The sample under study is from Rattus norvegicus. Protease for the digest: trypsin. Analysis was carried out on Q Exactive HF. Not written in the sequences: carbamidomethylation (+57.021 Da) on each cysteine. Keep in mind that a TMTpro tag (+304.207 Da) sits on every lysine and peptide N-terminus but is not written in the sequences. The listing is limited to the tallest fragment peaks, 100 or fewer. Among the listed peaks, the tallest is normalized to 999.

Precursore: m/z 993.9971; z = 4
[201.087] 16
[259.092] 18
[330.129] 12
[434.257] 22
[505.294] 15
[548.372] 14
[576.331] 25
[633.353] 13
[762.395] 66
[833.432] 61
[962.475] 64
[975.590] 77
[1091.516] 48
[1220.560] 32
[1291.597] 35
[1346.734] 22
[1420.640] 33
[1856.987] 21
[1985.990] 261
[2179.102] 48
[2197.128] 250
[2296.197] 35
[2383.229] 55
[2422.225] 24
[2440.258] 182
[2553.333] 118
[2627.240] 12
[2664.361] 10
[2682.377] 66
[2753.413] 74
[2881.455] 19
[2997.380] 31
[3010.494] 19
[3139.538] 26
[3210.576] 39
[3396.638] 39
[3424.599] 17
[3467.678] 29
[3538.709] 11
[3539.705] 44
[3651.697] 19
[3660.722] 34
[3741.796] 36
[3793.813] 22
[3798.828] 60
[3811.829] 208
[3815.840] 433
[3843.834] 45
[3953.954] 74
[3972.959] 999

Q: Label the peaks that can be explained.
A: 330.129 EAE internal; 434.257 b(1); 505.294 b(2); 548.372 y(2); 576.331 b(3); 633.353 b(4); 762.395 b(5); 833.432 b(6); 962.475 b(7); 975.590 y(6); 1091.516 b(8); 1220.560 b(9); 1291.597 b(10); 1346.734 y(10); 1420.640 b(11); 1856.987 y(15); 2179.102 y(19)-18; 2197.128 y(19); 2296.197 y(20); 2383.229 y(21); 2422.225 y(22)-18; 2440.258 y(22); 2553.333 y(23); 2627.240 b(24); 2664.361 y(24)-18; 2682.377 y(24); 2753.413 y(25); 3539.705 y(33); 3972.959 prec

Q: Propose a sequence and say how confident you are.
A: EAAGEAEEEAELGSVPGGERPAGEGQGEPSSRPK
Match confidence: 0.99

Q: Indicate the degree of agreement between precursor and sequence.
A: The m/z calculates to 993.9971, so the error is 0.0 ppm.

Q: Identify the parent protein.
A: Calmodulin regulated spectrin-associated protein family, member 3 (Camsap3, A0A8I6AHT4), residues 674 to 707.